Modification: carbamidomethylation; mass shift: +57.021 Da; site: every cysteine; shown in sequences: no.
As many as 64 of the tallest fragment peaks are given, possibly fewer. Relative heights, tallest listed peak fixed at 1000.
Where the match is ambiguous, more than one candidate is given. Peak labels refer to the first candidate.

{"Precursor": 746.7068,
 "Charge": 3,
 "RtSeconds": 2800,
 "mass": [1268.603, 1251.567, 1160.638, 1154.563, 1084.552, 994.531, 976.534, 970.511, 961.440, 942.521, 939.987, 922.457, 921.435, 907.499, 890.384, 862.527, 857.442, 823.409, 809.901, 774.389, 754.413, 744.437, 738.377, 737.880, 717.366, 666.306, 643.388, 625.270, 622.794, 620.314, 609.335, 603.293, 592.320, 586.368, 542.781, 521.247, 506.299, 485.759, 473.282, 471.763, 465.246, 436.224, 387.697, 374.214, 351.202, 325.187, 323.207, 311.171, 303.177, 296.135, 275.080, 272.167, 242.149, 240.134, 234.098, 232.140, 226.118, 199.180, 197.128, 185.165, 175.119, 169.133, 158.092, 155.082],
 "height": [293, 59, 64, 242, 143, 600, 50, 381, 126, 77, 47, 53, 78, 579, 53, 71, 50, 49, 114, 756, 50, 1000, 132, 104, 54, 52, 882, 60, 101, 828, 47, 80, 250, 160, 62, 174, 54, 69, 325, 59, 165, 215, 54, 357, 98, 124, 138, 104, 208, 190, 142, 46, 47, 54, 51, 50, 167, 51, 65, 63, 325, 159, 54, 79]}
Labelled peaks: {"y1": 175.12, "y3": 303.18, "y4": 374.21, "y5": 473.28, "y6": 586.37, "y7": 643.39, "y8": 744.44, "y9": 907.50, "y10": 994.53, "y11": 1154.56, "y12": 1268.60, "y16++": 809.90, "b3": 296.14, "b5": 521.25, "b6": 620.31, "b7": 717.37, "b8": 774.39, "b8++": 387.70, "b9++": 436.22, "b10": 970.51, "b10++": 485.76, "b11": 1084.55, "b11++": 542.78, "b12++": 622.79, "b13++": 666.31, "y1-NH3": 158.09, "y12-NH3": 1251.57, "b6-NH3": 603.29, "a6": 592.32, "a10": 942.52, "internal PG": 155.08, "internal VP-CO": 169.13, "internal VP": 197.13, "internal PQ": 226.12, "internal NC": 275.08, "internal PVN": 311.17, "internal PQV": 325.19, "internal VPGP": 351.20, "internal PGPVN": 465.25}
Sequences that fit:
1. GTHPQVPGPVNCSYTGLVAGAR (confidence 0.99)
Formula: C96H152N30O30S
Precursor error: -1.1 ppm
Intensity explained: 86%
Bond coverage: 17 of 21
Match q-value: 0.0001
Observed mass: 2237.099 Da

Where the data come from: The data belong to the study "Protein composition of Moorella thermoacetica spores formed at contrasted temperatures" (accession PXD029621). Origin (species): Moorella thermoacetica ATCC 39073. Experimental condition: strain: ATCC 39073; material: spores; treatment: sporulation at 55 °C; medium: meat liver agar; extract: total spore protein extract. The protease used was trypsin. Instrument = Exactive Plus; fragmentation = HCD.